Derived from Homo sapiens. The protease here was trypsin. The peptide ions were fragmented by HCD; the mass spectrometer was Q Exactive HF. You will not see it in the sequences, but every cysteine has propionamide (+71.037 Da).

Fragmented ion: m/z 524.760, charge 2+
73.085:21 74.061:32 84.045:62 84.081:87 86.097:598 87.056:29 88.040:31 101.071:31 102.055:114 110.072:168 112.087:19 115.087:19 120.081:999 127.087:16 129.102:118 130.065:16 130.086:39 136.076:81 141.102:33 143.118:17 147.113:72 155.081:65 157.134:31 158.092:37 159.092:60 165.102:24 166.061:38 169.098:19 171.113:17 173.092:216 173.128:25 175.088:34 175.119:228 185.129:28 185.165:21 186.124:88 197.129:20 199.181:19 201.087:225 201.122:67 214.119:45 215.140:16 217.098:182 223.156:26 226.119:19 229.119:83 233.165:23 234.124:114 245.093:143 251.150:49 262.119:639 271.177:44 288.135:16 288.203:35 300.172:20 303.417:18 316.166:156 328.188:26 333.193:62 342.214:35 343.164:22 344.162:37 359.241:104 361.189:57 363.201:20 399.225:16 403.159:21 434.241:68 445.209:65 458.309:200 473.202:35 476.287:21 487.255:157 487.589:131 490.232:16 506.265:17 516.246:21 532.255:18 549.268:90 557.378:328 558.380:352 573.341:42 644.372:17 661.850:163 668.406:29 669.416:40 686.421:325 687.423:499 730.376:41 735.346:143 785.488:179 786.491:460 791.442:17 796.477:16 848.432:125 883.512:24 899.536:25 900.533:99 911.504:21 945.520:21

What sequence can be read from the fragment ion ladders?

Since the precursor at m/z 524.760 has charge 2+, its neutral mass is 1047.505 Da.

For the y series, read from the C-terminus and start from water plus a proton (19.018):
y1 147.113: +128.095 = K
y2 333.193: +186.080 = W
y3 434.241: +101.048 = T
y4 549.268: +115.027 = D
y5 735.346: +186.078 = W
y6 848.432: +113.086 = L/I
Interval from the last y ion to the full peptide (MH+): 200.08 = a gap, perhaps A + E

Partial sequence: {200.08}LWDTWK. Each L may be isoleucine.

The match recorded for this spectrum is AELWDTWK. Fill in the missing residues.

AE weighs 200.080, for the gap of 200.08.
Whole peptide: calculated 1047.503 Da, measured 1047.505.

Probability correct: 99%
Annotation: Imm-T at 74.061; Imm-E-H2O at 84.045; Imm-K-NH3 at 84.081; Imm-L/I at 86.097; Imm-D at 88.040; Imm-E at 102.055; y1-H2O at 129.102; y1-NH3 at 130.086; y1 at 147.113; Imm-W at 159.092; a2 at 173.092; b2 at 201.087; y2-NH3 at 316.166; y2 at 333.193; y3 at 434.241; p-NH3(2+) at 516.246; y4 at 549.268; y5 at 735.346; y6 at 848.432